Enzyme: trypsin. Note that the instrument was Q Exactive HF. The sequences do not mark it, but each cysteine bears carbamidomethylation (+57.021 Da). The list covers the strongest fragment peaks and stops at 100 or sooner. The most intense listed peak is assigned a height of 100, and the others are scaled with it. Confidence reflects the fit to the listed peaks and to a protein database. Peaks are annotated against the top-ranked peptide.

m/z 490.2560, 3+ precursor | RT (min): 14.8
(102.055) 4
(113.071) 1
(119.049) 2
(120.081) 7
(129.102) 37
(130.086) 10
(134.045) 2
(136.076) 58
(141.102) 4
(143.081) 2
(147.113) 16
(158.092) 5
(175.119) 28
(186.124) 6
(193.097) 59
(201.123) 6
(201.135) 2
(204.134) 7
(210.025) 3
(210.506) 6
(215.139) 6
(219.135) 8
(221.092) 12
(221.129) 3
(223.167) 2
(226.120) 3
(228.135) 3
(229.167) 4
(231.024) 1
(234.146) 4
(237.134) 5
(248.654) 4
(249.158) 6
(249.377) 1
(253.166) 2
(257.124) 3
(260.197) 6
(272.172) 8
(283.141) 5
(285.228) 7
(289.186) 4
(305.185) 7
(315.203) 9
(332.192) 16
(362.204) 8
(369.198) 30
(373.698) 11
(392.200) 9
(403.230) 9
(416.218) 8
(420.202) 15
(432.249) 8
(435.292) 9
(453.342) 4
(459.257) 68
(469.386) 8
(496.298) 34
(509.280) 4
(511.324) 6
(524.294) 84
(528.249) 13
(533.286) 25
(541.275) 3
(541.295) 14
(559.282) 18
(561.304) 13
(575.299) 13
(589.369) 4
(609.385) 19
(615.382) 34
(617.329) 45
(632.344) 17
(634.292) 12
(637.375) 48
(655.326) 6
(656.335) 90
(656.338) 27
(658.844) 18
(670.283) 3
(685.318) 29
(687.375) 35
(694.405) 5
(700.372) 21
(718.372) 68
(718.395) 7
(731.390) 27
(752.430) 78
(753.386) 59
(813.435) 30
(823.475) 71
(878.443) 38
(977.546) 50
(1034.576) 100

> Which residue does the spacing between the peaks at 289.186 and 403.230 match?
Observed difference: 114.044. Matching residue: asparagine (N). Residue mass: 114.043.

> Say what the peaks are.
147.113 y1 +K, 289.186 y3 +AA, 403.230 y4 +N, 615.382 y6 +LV, 823.475 y8 +AH, 1034.576 y10 +PN, 575.299 y11++ +D, 221.092 b2 +GY, 129.102 y1-H2O, 130.086 y1-NH3, 201.123 y2-NH3, 509.280 y10-NH3++, 193.097 a2, 257.124 int(NAA), 283.141 int(PNA), 533.286 int(PNAHL), 136.076 imm Y

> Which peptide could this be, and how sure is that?
GYVDPNAHLVNAAK, near certain

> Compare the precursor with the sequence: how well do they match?
Theory gives m/z 490.2563; the error is then -0.6 ppm.

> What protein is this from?
RRM domain-containing protein (CHLRE_12g549100v5, A0A2K3D6A2), residues 211 to 224.